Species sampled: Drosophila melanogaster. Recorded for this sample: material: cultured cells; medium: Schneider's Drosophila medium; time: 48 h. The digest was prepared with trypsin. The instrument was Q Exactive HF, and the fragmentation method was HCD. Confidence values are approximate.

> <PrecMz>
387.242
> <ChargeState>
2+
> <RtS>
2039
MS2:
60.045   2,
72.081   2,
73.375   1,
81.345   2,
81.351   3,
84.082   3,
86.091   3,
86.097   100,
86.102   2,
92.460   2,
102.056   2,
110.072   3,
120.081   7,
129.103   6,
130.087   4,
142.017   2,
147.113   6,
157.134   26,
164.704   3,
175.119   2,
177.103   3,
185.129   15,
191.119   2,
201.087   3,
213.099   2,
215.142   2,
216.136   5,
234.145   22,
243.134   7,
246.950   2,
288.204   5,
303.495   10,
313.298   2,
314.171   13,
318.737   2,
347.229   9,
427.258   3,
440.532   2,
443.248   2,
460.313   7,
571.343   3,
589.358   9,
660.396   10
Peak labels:
- y1 +K, 147.113
- y2 +S, 234.145
- y3 +I, 347.229
- y4 +L, 460.313
- y5 +E, 589.358
- y6 +A, 660.396
- b2 +LA, 185.129
- b3 +E, 314.171
- b4 +L, 427.258
- y1-H2O, 129.103
- y1-NH3, 130.087
- y2-H2O, 216.136
- y5-H2O, 571.343
- a2, 157.134
- internal-AE, 201.087
- internal-EL-CO, 215.142
- internal-EL, 243.134
- internal-ELIS, 443.248
- immonium S, 60.045
- immonium K-NH3, 84.082
- immonium L/I, 86.097
- immonium E, 102.056
Proposed peptide: LAELISK
Certainty: very likely, 85%
Close rivals: LAEILSK [long shot, 15%]
Modified residues: none; Chemical formula: C35H64N8O11; Calculated mass: 772.4695 Da; Explained intensity: 81%; Bond coverage: 6 of 6; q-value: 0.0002; Precursor neutral mass: 772.469 Da; Order not fixed by the main ion series: none